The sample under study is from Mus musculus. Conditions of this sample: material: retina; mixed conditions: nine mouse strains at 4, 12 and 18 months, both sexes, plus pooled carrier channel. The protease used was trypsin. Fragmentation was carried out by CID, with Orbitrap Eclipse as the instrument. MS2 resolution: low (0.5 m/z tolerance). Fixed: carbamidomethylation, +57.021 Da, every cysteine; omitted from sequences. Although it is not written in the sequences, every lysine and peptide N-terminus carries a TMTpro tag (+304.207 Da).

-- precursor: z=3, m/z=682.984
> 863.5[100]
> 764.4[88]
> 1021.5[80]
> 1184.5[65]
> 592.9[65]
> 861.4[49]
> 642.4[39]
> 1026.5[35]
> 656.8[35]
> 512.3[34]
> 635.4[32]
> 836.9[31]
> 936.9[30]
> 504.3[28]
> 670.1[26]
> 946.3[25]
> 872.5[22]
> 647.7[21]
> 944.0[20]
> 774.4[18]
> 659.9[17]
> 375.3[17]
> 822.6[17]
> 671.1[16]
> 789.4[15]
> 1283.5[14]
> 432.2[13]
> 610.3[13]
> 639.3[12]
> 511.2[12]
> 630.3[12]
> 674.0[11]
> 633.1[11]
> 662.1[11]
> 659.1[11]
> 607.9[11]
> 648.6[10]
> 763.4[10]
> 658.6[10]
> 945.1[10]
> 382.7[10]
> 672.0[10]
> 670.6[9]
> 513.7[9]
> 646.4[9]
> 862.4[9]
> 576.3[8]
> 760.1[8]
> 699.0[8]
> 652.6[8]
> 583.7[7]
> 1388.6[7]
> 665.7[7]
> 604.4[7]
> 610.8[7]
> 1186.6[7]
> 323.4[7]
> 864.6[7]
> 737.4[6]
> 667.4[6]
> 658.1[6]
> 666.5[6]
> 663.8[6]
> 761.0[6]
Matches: {"AQMEVYCSDFHAER": 0.99}
Mods: only the fixed ones; Formula: C81[13C]7H132N22[15N]2O28S2; Calculated mass: 2045.9260 Da; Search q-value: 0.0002; Observed mass: 2045.930 Da
Identified fragments: 863.5 -> b5, 764.4 -> b4, 1021.5 -> y8, 1184.5 -> y9, 592.9 -> y9^2+, 861.4 -> y7, 642.4 -> y10^2+, 1026.5 -> b6, 512.3 -> y4, 635.4 -> b3, 936.9 -> b13^2+, 504.3 -> b2, 872.5 -> b12^2+, 774.4 -> y6, 375.3 -> y3, 1283.5 -> y10, 432.2 -> b5^2+, 511.2 -> y8^2+, 763.4 -> y12-H2O^2+, 382.7 -> b4^2+, 862.4 -> y7 isotope, 583.7 -> y9-H2O^2+, 1388.6 -> b9, 1186.6 -> b7, 864.6 -> b5 isotope